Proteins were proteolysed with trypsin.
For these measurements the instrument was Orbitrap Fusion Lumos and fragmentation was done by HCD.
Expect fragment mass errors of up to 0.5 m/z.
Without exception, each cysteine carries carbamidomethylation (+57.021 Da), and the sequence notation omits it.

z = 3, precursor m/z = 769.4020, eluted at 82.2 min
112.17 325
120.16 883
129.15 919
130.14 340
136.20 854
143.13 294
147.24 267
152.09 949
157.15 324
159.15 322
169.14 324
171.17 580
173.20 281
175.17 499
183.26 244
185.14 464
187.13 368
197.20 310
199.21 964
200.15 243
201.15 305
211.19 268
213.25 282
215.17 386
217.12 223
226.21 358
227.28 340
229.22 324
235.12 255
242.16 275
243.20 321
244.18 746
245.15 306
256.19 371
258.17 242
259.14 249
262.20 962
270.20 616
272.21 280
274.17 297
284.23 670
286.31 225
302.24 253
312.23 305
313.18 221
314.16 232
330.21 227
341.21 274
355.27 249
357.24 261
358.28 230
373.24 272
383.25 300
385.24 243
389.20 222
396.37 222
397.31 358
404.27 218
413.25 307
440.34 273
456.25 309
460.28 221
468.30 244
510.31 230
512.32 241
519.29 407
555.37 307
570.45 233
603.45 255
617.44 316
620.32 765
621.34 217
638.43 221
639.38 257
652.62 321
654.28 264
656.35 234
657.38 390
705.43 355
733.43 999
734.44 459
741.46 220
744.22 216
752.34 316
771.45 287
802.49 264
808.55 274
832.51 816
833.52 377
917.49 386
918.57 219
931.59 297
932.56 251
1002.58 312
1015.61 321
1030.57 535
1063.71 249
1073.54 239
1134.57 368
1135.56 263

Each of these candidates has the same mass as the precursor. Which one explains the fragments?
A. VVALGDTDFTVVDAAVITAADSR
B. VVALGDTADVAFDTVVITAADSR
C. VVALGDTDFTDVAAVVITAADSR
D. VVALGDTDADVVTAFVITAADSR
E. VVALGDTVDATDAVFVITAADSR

Answer: C
Matched b and y ion counts: 14 for A, 13 for B, 18 for C, 13 for D and 12 for E.

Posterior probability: 99%
Fragment matches:
m/z 120.16: imm. F
m/z 157.15: y1-H2O
m/z 171.17: a2
m/z 175.17: y1
m/z 199.21: b2
m/z 242.16: a3
m/z 262.20: y2
m/z 270.20: b3
m/z 355.27: a4
m/z 383.25: b4
m/z 440.34: b5
m/z 519.29: y5
m/z 555.37: b6
m/z 617.44: b12++
m/z 620.32: y6
m/z 621.34: y6 iso1
m/z 638.43: b7-H2O
m/z 656.35: b7
m/z 733.43: y7
m/z 734.44: y7 iso1
m/z 771.45: b8
m/z 832.51: y8
m/z 833.52: y8 iso1
m/z 931.59: y9
m/z 1002.58: y10
m/z 1073.54: y11
m/z 1134.57: b11
m/z 1135.56: b11 iso1